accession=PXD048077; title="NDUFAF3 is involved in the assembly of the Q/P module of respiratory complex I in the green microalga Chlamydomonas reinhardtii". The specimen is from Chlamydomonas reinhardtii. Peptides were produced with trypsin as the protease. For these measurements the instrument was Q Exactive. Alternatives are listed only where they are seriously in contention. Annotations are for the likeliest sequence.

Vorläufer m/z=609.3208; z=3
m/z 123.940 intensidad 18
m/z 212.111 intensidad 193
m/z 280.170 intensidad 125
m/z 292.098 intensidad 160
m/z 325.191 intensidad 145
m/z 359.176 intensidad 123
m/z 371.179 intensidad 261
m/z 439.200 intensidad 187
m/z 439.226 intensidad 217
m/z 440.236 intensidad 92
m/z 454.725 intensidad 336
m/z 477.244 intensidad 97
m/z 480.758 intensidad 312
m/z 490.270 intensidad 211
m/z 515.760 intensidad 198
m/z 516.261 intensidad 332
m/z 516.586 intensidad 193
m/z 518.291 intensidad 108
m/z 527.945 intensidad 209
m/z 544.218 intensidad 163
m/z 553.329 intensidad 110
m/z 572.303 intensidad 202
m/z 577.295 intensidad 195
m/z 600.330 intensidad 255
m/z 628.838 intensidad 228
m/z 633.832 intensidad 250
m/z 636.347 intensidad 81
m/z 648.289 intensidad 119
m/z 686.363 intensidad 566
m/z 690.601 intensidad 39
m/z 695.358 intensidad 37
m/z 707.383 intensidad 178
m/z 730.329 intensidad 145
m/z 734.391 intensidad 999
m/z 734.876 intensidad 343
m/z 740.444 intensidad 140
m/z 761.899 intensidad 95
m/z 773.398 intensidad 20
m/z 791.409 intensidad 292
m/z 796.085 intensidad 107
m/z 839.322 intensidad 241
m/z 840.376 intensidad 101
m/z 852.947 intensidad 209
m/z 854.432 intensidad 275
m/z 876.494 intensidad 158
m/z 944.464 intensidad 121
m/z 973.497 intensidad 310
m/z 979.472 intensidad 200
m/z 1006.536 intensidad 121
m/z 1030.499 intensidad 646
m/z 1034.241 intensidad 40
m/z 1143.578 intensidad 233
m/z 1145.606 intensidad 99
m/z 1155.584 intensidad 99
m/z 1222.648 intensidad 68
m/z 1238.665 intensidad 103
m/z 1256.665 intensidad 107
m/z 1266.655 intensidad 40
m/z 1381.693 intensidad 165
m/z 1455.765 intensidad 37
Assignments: 636.35 -> y5, 773.40 -> y6 +H, 973.50 -> y8 +AE, 1030.50 -> y9 +G, 515.76 -> y9++, 1143.58 -> y10 +I, 572.30 -> y10++, 1256.67 -> y11 +I, 628.84 -> y11++, 734.39 -> y13++ +PN, 791.41 -> y14++ +N, 527.95 -> y14+++, 359.18 -> b3 +MLN, 1238.67 -> y11-H2O, 439.20 -> b4-NH3, 544.22 -> int. EHYN
Best candidate: MLNPNIIGAEHYNIAR
P(correct): 99%
PTMs: none | Elemental formula: C80H128N24O23S | Precursor error: +5.5 ppm | Explained intensity: 36% | Cleavages seen: 8 of 15 | Taxon: Chlamydomonas reinhardtii | Measured neutral mass: 1824.941 Da | Residues whose order the peaks leave open: M1-L2, P4-N5, A9-E10, Y12-R16